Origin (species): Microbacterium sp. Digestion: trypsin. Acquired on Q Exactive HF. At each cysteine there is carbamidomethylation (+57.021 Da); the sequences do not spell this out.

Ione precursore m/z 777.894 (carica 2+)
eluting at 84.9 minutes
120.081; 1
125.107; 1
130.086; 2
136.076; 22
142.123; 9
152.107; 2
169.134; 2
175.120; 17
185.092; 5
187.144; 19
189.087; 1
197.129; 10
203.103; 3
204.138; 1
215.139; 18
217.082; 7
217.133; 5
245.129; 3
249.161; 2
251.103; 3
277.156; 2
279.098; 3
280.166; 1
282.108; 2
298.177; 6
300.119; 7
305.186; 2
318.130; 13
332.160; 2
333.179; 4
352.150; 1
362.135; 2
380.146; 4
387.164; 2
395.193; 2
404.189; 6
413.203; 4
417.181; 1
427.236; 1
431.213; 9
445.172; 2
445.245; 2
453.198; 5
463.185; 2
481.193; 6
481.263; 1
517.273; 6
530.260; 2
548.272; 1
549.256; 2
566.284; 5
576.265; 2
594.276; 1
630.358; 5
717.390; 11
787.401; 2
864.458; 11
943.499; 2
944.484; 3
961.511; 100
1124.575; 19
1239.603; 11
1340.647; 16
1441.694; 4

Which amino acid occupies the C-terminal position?
That is arginine (R).

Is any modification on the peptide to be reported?
Negative.

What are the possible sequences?
- ITTDYPFSLINDR (secure)

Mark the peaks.
120.081 imm(F), 136.076 imm(Y), 175.120 y1, 185.092 internal TT-H2O, 187.144 a2, 189.087 internal TD-CO, 197.129 b2-H2O, 203.103 internal TT, 215.139 b2, 217.082 internal TD, 217.133 internal PF-CO, 245.129 internal PF, 251.103 internal DY-CO, 279.098 internal DY, 298.177 b3-H2O, 300.119 internal TTD-H2O, 318.130 internal TTD, 332.160 internal PFS, 362.135 internal TDY-H2O, 380.146 internal TDY, 387.164 y3-NH3, 404.189 y3, 413.203 b4-H2O, 431.213 b4, 445.245 internal PFSL, 481.193 internal TTDY, 481.263 y8²⁺, 517.273 y4, 566.284 a5, 576.265 b5-H2O, 594.276 b5, 630.358 y5, 717.390 y6, 864.458 y7, 943.499 y8-H2O, 944.484 y8-NH3, 961.511 y8, 1124.575 y9, 1239.603 y10, 1340.647 y11, 1441.694 y12

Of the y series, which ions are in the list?
y1, y3, y4, y5, y6, y7, y8, y9, y10, y11 and y12.